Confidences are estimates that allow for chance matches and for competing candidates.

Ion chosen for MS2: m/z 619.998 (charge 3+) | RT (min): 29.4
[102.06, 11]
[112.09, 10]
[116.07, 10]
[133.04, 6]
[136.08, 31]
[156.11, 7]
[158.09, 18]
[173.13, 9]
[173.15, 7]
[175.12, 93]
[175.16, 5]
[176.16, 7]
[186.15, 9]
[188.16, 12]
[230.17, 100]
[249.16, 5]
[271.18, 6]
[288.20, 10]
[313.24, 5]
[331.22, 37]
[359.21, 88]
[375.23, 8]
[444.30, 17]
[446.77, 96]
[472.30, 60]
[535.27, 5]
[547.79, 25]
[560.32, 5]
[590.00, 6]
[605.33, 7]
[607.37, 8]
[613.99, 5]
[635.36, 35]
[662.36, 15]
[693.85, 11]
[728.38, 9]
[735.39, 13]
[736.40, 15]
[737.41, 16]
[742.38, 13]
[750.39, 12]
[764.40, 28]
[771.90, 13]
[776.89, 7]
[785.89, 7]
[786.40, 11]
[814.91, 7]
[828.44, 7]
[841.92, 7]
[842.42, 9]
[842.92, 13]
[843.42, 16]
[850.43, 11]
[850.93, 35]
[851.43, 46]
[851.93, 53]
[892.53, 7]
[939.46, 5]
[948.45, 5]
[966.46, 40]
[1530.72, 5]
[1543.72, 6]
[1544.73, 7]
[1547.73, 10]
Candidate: (+229.16)-EIYESDK(+229.16)C(+57.02)SIR
Match probability: 0.99
Mods: a TMT 6/10/11-plex tag on the N-terminus, a TMT 6/10/11-plex tag on K7 and carbamidomethylation on C8; Chemical formula: C74[13C]8H134N18[15N]2O26S; Explained intensity: 73%; Cleavages seen: 10 of 10; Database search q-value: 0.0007; From protein: Titin (Ttn, A2ASS6); Location: 4383-4393; Neutral mass: 1856.972 Da; Stretches of unproven order: none
Labelled peaks:
[102.06, 11] "immonium E"
[112.09, 10] "immonium R-NH3"
[116.07, 10] "?"
[133.04, 6] "immonium C(cam)"
[136.08, 31] "immonium Y"
[156.11, 7] "?"
[158.09, 18] "y1-NH3"
[173.13, 9] "?"
[173.15, 7] "?"
[175.12, 93] "y1"
[175.16, 5] "?"
[176.16, 7] "?"
[186.15, 9] "?"
[188.16, 12] "?"
[230.17, 100] "tag ion"
[249.16, 5] "?"
[271.18, 6] "y2-NH3"
[288.20, 10] "y2"
[313.24, 5] "?"
[331.22, 37] "a1"
[359.21, 88] "b1"
[375.23, 8] "y3"
[444.30, 17] "a2"
[446.77, 96] "y5++"
[472.30, 60] "b2"
[535.27, 5] "y4"
[547.79, 25] "y7++"
[560.32, 5] "SDK(+229.16) internal"
[590.00, 6] "?"
[605.33, 7] "K(+229.16)C(+57.02)S internal"
[607.37, 8] "a3"
[613.99, 5] "parent-H2O+++"
[635.36, 35] "b3"
[662.36, 15] "b7++"
[693.85, 11] "y9++"
[728.38, 9] "?"
[735.39, 13] "?"
[736.40, 15] "a4"
[737.41, 16] "?"
[742.38, 13] "b8++"
[750.39, 12] "y10++"
[764.40, 28] "b4"
[771.90, 13] "?"
[776.89, 7] "b9-H2O++"
[785.89, 7] "b9++"
[786.40, 11] "b9++ isotope"
[814.91, 7] "?"
[828.44, 7] "?"
[841.92, 7] "?"
[842.42, 9] "?"
[842.92, 13] "?"
[843.42, 16] "?"
[850.43, 11] "?"
[850.93, 35] "?"
[851.43, 46] "b5"
[851.93, 53] "?"
[892.53, 7] "y5"
[939.46, 5] "?"
[948.45, 5] "b6-H2O"
[966.46, 40] "b6"
[1530.72, 5] "?"
[1543.72, 6] "?"
[1544.73, 7] "?"
[1547.73, 10] "?"

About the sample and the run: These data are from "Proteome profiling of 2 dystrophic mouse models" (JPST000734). The sample was obtained from Mus musculus. Sample conditions: strain: C57BL/6 background; material: tibialis anterior muscle; health: mixed: healthy and Duchenne muscular dystrophy models; multiplexed genotypes: wild type, mdx, mdx52 (3 mice each); fraction: IEF fraction 59. Digestion protease: trypsin. For these measurements the instrument was Q Exactive and fragmentation was done by HCD.